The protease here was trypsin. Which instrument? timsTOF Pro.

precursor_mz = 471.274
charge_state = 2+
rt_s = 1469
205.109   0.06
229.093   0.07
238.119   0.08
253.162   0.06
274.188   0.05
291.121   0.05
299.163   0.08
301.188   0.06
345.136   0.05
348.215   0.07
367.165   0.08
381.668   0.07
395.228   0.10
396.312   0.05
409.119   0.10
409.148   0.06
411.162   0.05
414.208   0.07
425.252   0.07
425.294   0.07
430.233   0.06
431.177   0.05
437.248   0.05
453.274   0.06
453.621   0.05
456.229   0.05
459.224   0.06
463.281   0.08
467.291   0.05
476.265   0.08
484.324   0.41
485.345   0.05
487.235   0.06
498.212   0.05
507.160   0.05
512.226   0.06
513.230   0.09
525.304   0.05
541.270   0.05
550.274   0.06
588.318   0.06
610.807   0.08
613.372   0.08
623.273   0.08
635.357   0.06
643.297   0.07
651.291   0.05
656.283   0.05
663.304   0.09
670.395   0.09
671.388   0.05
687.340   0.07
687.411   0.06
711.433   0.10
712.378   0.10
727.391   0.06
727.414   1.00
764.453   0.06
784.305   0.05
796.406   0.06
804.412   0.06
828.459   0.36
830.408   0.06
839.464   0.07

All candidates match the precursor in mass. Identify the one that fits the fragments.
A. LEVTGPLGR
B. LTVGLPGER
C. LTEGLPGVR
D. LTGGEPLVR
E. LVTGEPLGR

LTGGEPLVR (D).

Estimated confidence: high
What each peak is: 274.188: y2, 467.291: y4-NH3, 484.324: y4, 613.372: y5, 670.395: y6, 727.414: y7, 828.459: y8